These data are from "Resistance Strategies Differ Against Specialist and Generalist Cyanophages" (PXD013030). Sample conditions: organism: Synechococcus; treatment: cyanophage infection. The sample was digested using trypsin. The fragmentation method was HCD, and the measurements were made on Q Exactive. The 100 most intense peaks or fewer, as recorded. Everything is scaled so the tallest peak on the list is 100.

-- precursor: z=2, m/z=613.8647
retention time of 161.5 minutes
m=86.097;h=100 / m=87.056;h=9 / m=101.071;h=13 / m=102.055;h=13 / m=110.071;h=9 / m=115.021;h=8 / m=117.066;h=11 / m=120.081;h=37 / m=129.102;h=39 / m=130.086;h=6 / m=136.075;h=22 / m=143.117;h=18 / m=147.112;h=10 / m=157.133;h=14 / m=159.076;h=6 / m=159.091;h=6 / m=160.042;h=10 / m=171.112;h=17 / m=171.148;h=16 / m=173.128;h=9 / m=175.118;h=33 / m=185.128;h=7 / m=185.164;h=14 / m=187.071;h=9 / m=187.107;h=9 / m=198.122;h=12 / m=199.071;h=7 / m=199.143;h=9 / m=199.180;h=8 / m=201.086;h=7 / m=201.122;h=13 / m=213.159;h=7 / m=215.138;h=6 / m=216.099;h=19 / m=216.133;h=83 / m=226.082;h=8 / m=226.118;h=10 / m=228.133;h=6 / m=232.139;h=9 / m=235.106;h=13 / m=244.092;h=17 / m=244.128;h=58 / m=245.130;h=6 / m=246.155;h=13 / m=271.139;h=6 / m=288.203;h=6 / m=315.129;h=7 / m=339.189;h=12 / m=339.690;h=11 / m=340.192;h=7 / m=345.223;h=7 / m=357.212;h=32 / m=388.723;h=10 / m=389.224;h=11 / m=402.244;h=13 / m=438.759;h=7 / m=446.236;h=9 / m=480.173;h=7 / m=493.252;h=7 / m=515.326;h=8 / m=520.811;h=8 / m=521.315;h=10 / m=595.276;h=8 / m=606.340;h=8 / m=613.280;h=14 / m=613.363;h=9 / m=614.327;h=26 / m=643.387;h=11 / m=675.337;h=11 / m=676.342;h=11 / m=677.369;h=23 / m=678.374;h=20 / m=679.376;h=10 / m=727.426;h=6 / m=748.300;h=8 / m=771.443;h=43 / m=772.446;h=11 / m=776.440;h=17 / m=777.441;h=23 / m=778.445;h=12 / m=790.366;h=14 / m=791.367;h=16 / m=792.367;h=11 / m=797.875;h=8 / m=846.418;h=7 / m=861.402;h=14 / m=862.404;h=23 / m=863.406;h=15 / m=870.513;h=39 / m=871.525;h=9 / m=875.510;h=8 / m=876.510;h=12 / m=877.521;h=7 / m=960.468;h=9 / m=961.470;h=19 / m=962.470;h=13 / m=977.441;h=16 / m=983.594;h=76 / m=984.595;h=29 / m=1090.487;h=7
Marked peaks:
* 86.097 = immonium L/I
* 216.133 = a2
* 983.594 = y9
* 244.128 = b2
* 771.443 = y7
* 870.513 = y8
* 175.118 = y1
* 357.212 = b3
* 984.595 = y9 13C
* 101.071 = immonium Q
* 402.244 = y4
* 643.387 = y6
* 117.066 = a1
* 772.446 = y7 13C
* 226.118 = b2-H2O
* 515.326 = y5
* 345.223 = y3
* 245.130 = b2 13C
* 228.133 = internal LGG
* 288.203 = y2
First choice: (+57.02)-SVLVQQLGGLR
Match probability: 0.65
Not ruled out: -